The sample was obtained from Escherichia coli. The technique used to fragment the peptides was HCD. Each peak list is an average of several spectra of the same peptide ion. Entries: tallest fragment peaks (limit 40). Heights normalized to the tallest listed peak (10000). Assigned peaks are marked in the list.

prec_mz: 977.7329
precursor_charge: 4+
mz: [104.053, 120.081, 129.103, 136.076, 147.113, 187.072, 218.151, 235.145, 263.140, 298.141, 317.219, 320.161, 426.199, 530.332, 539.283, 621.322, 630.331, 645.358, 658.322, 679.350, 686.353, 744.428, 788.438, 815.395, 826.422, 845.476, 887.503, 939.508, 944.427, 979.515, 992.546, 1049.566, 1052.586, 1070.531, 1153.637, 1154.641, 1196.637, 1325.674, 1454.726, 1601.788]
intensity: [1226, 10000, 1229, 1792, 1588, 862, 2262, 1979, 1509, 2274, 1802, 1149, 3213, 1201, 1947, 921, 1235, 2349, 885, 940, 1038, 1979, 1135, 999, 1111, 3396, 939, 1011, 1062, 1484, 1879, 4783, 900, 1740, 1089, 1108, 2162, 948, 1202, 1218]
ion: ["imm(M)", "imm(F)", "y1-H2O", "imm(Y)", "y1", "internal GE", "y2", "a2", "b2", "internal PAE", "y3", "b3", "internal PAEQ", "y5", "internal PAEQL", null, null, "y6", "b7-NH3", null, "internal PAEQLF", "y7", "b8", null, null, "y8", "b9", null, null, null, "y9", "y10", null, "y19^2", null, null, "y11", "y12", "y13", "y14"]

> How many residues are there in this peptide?
Length: 37 residues.

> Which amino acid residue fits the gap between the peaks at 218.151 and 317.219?
Here the gap is 99.068, a match for valine (V) with its residue mass of 99.068.

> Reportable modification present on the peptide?
The answer is no.

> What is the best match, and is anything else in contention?
#1 YVGLNGAIVGMTTFGESAPAEQLFEEFGFTVDNVVAK | 0.99